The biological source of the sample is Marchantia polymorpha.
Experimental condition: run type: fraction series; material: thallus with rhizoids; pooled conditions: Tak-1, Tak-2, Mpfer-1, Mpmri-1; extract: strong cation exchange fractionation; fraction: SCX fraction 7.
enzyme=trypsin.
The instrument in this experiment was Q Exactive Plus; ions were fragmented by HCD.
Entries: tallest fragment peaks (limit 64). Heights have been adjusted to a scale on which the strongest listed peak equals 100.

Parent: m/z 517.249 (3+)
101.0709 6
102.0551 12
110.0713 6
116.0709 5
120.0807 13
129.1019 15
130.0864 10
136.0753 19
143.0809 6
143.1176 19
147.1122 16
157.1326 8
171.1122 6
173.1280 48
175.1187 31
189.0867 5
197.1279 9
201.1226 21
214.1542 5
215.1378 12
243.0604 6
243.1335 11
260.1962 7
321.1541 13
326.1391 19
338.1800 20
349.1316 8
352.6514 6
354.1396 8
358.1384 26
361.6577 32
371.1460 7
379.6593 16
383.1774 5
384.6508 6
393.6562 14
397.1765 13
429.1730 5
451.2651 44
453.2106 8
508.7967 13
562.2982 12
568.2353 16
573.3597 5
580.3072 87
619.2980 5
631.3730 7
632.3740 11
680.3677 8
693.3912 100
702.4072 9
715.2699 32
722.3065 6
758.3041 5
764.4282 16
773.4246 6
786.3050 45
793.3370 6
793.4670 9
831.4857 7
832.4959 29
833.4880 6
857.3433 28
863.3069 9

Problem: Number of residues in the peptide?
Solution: Length: 13 residues.

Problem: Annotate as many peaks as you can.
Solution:
- 175.12: y1
- 338.18: y2
- 451.27: y3
- 580.31: y4
- 693.39: y5
- 764.43: y6
- 354.14: b3
- 453.21: b4
- 568.24: b5
- 715.27: b6
- 358.14: b6 2+
- 786.31: b7
- 393.66: b7 2+
- 857.34: b8
- 429.17: b8 2+
- 321.15: y2-NH3
- 562.30: y4-H2O
- 349.13: b6-H2O 2+
- 722.31: b7-CH4SO
- 384.65: b7-H2O 2+
- 189.09: a2
- 143.08: int. AA
- 215.14: int. LE-CO
- 243.13: int. LE
- 102.06: E immonium
- 110.07: H immonium
- 136.08: Y immonium

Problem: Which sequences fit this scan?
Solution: TDHVDM(ox)AALEIYR (confident)

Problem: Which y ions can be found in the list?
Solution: y1, y2, y3, y4, y5 and y6.

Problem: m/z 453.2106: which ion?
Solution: m/z 453.2106 is labelled b4, which refers to the first 4 residues (TDHV), charge 1+.

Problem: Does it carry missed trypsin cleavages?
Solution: The peptide contains none.

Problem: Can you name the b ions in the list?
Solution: b3, b4, b5, b6, b7 and b8.